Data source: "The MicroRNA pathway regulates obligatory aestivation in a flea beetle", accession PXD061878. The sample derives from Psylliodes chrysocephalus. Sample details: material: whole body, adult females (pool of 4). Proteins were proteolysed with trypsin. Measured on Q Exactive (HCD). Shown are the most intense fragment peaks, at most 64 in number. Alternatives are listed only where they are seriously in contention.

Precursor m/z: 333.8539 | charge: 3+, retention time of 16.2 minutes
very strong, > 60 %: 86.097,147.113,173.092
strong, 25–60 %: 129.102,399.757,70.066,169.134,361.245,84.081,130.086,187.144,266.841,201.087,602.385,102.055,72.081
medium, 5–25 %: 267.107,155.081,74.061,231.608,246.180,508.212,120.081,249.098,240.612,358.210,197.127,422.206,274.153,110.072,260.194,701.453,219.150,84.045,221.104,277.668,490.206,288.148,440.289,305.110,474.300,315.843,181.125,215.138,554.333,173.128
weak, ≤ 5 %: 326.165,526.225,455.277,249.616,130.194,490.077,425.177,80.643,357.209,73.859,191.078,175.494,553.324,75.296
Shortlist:
1. EHTGTLTIK (0.99)
Mods: none
Theoretical neutral mass: 998.5397 Da
Precursor mass error: +0.2 ppm
Matched intensity: 43%
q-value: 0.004
Precursor neutral mass: 998.540 Da
Peak identities: 147.113 y1, 74.061 y1++, 260.194 y2, 361.245 y3, 181.125 y3++, 267.107 b2, 425.177 b4, 526.225 b5, 129.102 y1-H2O, 130.086 y1-NH3, 249.098 b2-H2O, 508.212 b5-H2O, 102.055 a1, 84.045 immonium E-H2O, 84.081 immonium K-NH3, 86.097 immonium L/I, 110.072 immonium H